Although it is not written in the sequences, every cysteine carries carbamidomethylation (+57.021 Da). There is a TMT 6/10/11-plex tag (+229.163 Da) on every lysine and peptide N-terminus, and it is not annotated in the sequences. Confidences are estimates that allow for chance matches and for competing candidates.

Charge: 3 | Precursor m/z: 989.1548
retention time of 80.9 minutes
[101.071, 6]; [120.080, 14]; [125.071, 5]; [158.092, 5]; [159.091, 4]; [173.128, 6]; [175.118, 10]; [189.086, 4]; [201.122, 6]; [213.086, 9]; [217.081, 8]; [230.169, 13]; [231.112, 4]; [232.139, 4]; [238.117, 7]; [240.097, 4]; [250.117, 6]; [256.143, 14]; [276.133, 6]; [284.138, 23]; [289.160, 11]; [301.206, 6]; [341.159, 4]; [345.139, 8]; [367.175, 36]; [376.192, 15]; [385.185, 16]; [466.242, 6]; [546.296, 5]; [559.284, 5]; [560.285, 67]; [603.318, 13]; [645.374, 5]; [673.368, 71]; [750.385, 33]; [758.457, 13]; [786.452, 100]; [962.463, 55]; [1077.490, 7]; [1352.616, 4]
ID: ASGDLIPWTVSEQFQDPDFGGLSGGR
Chance of being right: 99%
PTMs: only the fixed ones
Chemical formula: C129[13C]4H198N33[15N]O43
Matched intensity: 94%
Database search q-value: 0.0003
Source protein: RNA cytidine acetyltransferase (Nat10, Q8K224)
Precursor neutral mass: 2964.443 Da
Explained peaks: 786.45: b6; 673.37: b5; 560.29: b4; 962.46: y10; 367.18: internal-PWT-18; 750.39: y8; 284.14: internal-PW; 385.19: internal-PWT; 376.19: y4; 256.14: internal-PW-28; 120.08: imm(F); 758.46: a6; 230.17: tag ion; 603.32: y7; 289.16: y3; 175.12: y1; 213.09: internal-DP; 217.08: internal-SE; 345.14: internal-SEQ; 1077.49: y11; 301.21: b1; 173.13: internal-TV-28; 101.07: imm(Q); 201.12: internal-TV; 276.13: internal-QF; 546.30: y6; 158.09: y1-17; 645.37: a5; 1352.62: y13; 232.14: y2; 159.09: imm(W); 189.09: internal-SE-28

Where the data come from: The sample was obtained from Mus musculus. Experimental condition: material: CD4+ T cell blasts; extract: streptavidin affinity purification; mixed: p110δ-AviTag vs control pull-down, unstimulated vs TCR-stimulated. The proteins had been digested by trypsin. Mass spectrometer Q Exactive Plus, fragmentation HCD.